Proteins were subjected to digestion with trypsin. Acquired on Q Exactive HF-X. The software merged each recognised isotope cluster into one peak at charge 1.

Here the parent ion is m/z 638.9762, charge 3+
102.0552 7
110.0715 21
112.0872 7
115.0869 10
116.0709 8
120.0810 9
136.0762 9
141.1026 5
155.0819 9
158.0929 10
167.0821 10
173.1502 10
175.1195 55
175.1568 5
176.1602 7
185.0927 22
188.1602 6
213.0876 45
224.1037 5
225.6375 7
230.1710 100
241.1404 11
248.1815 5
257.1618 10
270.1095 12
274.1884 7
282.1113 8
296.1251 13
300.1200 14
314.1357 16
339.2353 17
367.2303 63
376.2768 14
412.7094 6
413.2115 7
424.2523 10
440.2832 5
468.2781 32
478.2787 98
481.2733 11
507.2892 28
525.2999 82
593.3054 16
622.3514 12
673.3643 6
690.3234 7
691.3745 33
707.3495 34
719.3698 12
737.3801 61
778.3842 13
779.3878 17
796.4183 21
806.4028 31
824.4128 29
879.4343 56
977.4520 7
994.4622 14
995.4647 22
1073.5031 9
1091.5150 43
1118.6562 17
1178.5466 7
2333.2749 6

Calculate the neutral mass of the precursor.
The value is 1913.907 Da, the product of (m/z − 1.00728) and 3.

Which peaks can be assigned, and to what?
tag ion: 230.1710
y4: 478.2787
b3: 525.2999
b1: 367.2303
b5: 737.3801
y8: 879.4343
y1: 175.1195
int(PN(+0.98)): 213.0876
y10: 1091.5150
y6: 707.3495
b2: 468.2781
b6-H2O: 806.4028
b6: 824.4128
b3-H2O: 507.2892
int(SP): 185.0927
immonium H: 110.0715
a6: 796.4183
a1: 339.2353
y5: 593.3054
int(PDT): 314.1357
y9: 994.4622
int(PN(+0.98)S): 300.1200
y7: 778.3842
int(PDT-H2O): 296.1251
int(GPN(+0.98)): 270.1095
b5-H2O: 719.3698
b4: 622.3514
y2-NH3: 257.1618
y1-NH3: 158.0929
int(SP-H2O): 167.0821
y10-H2O: 1073.5031
int(GP): 155.0819
immonium F: 120.0810
int(PN(+0.98)S-H2O): 282.1113
y6-NH3: 690.3234
y11: 1178.5466
y2: 274.1884
b2-H2O++: 225.6375
immonium R-NH3: 112.0872
b6++: 412.7094
a2: 440.2832

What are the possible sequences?
(+229.16)-HTGPN(+0.98)SPDTANDGFVR
Reliability: 0.99

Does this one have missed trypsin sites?
Zero missed sites.

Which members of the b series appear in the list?
b1, b2, b3, b4, b5 and b6.